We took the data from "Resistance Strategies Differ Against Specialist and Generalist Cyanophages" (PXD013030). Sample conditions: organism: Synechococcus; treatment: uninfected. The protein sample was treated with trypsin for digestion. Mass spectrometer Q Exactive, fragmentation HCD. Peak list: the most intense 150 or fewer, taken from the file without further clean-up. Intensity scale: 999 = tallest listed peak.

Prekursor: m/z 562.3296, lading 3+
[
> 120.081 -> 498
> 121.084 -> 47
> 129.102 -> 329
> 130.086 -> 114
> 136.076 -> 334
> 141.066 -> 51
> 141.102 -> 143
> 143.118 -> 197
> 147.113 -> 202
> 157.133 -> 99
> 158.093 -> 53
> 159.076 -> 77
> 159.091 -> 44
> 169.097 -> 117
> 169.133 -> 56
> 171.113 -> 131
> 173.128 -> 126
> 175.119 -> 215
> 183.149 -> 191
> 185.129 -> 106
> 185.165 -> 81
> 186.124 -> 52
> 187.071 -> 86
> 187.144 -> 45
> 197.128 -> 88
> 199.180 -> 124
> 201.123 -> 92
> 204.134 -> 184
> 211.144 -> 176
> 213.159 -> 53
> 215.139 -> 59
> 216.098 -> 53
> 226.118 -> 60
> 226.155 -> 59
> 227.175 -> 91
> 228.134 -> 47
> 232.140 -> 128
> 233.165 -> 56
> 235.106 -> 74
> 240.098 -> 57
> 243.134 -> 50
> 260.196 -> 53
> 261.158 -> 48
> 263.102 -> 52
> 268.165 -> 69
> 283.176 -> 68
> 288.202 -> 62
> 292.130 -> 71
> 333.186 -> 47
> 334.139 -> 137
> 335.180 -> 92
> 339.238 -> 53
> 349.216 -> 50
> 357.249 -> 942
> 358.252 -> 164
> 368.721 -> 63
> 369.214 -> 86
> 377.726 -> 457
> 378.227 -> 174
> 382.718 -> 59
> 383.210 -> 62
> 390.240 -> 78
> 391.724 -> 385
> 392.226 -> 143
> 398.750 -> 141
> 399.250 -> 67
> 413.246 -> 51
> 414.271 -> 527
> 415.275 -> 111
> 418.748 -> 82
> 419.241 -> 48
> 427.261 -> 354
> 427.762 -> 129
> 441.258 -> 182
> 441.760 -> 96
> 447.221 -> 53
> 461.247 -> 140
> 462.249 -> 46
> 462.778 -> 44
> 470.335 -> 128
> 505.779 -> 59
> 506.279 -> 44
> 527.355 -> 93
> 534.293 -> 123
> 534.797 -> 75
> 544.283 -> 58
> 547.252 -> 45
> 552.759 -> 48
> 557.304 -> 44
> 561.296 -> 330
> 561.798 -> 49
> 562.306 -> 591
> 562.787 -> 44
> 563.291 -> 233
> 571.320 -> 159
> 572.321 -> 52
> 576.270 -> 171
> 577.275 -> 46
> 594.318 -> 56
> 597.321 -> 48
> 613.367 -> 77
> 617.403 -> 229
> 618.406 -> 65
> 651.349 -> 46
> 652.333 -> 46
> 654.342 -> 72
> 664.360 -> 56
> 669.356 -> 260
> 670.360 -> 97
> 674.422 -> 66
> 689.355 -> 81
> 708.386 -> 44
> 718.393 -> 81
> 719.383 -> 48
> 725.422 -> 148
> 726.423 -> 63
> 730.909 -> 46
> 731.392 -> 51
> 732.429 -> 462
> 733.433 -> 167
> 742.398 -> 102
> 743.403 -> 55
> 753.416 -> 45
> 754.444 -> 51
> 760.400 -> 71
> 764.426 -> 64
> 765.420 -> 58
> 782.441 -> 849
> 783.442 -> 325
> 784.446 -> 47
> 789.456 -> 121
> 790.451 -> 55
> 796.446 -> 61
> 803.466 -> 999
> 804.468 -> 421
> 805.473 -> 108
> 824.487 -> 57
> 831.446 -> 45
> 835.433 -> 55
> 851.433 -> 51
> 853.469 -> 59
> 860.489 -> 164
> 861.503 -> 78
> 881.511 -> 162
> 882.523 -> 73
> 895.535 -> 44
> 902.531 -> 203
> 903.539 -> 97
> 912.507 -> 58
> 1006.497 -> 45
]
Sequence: none found
Precursor neutral mass: 1683.967 Da